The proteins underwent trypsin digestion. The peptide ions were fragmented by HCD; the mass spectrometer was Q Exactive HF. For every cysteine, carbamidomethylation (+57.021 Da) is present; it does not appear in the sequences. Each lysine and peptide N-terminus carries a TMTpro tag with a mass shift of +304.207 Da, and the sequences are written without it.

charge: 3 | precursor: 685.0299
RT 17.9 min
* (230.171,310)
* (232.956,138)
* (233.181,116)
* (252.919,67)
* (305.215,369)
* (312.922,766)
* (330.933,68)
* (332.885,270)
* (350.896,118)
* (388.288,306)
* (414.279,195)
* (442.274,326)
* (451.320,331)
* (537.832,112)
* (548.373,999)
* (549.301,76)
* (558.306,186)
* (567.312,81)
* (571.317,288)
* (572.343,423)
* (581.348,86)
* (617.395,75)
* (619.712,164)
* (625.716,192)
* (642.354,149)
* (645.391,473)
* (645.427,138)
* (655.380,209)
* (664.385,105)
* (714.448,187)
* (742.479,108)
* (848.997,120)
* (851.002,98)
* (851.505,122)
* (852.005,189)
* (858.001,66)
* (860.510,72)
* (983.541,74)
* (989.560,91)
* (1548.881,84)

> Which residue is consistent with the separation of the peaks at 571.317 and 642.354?
The difference is 71.037, which corresponds to alanine (A), residue mass 71.037.

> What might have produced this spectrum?
HEAKS[Phospho]PS[Phospho]PK, 0.99

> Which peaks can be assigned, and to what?
m/z 451.320: y1
m/z 548.373: y2
m/z 442.274: b1
m/z 571.317: b2
m/z 642.354: b3
m/z 537.832: b4²⁺
m/z 617.395: y3-H3PO4
m/z 714.448: y4-H3PO4
m/z 572.343: b5-H3PO4²⁺
m/z 414.279: a1
m/z 305.215: intact tag

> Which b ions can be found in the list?
b1, b2, b3 and b4.